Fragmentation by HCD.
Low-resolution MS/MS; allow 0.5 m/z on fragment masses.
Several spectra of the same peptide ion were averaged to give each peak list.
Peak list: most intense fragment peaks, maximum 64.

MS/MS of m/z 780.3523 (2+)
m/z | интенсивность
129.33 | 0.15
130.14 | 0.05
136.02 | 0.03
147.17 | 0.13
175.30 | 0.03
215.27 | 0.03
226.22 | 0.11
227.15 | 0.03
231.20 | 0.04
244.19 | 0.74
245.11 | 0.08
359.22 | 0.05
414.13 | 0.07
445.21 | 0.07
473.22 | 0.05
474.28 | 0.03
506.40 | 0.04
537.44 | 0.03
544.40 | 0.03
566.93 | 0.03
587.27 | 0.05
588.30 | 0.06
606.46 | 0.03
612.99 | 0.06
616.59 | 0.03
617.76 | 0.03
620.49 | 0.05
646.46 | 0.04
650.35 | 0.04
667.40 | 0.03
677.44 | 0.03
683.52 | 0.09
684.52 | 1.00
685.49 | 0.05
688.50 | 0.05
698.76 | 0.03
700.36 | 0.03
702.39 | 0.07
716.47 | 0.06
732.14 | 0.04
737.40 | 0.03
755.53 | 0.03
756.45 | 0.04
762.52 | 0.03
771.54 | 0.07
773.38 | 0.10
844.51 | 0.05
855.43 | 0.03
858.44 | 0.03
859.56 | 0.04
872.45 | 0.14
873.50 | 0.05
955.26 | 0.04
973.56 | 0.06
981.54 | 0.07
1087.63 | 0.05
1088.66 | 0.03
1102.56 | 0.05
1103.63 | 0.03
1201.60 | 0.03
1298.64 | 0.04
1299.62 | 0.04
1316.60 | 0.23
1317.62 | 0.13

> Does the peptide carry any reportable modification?
The answer is no.

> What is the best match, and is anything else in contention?
YGDHNDAVTEVDPK [99%]

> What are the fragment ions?
147.17 = y1; 244.19 = y2; 359.22 = y3; 688.50 = y6; 858.44 = y8; 1087.63 = y10; 544.40 = y10++; 612.99 = y11++; 473.22 = b4; 702.39 = b6; 773.38 = b7; 872.45 = b8; 1102.56 = b10; 1201.60 = b11; 1316.60 = b12; 226.22 = y2-H2O; 855.43 = b8-NH3; 1298.64 = b12-H2O; 1299.62 = b12-NH3; 445.21 = a4; 771.54 = p-H2O++; 873.50 = b8 M+1; 1088.66 = y10 M+1; 1103.63 = b10 M+1; 1317.62 = b12 M+1

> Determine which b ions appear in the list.
b4, b6, b7, b8, b10, b11 and b12.